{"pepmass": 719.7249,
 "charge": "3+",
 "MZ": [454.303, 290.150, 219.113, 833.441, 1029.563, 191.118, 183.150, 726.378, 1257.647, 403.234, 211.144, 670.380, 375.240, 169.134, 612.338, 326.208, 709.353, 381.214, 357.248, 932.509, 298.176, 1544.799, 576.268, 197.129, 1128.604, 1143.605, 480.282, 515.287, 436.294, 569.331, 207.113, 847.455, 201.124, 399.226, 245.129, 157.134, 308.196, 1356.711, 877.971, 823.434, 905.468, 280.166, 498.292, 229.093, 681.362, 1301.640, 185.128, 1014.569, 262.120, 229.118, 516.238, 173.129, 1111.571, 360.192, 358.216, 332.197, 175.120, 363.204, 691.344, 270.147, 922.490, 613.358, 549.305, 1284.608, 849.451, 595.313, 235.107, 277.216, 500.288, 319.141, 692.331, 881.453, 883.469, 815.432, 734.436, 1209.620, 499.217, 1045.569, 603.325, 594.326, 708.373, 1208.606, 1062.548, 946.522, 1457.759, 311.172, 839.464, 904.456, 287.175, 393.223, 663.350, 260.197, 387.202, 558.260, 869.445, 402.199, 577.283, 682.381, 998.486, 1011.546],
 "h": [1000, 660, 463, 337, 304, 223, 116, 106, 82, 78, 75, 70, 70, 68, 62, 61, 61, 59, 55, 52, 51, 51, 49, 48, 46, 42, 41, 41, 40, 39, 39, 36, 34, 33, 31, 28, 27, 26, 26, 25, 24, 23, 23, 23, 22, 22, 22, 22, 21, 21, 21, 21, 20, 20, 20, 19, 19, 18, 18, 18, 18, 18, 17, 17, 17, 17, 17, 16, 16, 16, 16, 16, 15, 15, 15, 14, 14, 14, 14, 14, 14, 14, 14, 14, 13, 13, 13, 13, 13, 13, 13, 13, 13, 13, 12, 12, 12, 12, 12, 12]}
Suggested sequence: AFALPISTVNNPVYTDPPIK
ID confidence: 0.99
Modified residues: none
Elemental formula: C101H157N23O29
Monoisotopic mass: 2156.1518 Da
Share of listed intensity explained: 80%
Backbone bonds with an ion: 17 of 19
Source protein: Peptidyl-prolyl cis-trans isomerase (Dmel\CG11858, Q9VBU4)
Stretches of unproven order: A1-F2, I19-K20
Peak annotations: 157.134 -> int AL-CO | 169.134 -> int PV-CO | 173.129 -> int IS-CO | 183.150 -> int LP-CO | 185.128 -> int AL | 191.118 -> a2 | 197.129 -> int PV | 201.124 -> int IS | 211.144 -> int LP | 219.113 -> b2 | 229.093 -> int NN | 260.197 -> y2 | 280.166 -> int PIS-H2O | 290.150 -> b3 | 298.176 -> int PIS | 308.196 -> int PPI | 311.172 -> int NPV | 332.197 -> int FAL | 357.248 -> y3 | 360.192 -> int PVY | 375.240 -> a4 | 399.226 -> int PIST | 402.199 -> int STVN | 403.234 -> b4 | 436.294 -> y4-H2O | 454.303 -> y4 | 498.292 -> int PISTV | 500.288 -> b5 | 515.287 -> y9 2+ | 569.331 -> y5 | 576.268 -> int PVYTD | 612.338 -> int PISTVN | 670.380 -> y6 | 815.432 -> y7-H2O | 833.441 -> y7 | 877.971 -> y16 2+ | 932.509 -> y8 | 1011.546 -> y9-H2O | 1014.569 -> b10 | 1029.563 -> y9 | 1111.571 -> b11-NH3 | 1128.604 -> b11 | 1143.605 -> y10 | 1257.647 -> y11 | 1356.711 -> y12 | 1457.759 -> y13 | 1544.799 -> y14

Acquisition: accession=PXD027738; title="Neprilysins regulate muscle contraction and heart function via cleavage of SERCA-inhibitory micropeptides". Source species: Drosophila melanogaster. Protease for the digest: trypsin. Instrument | Q Exactive.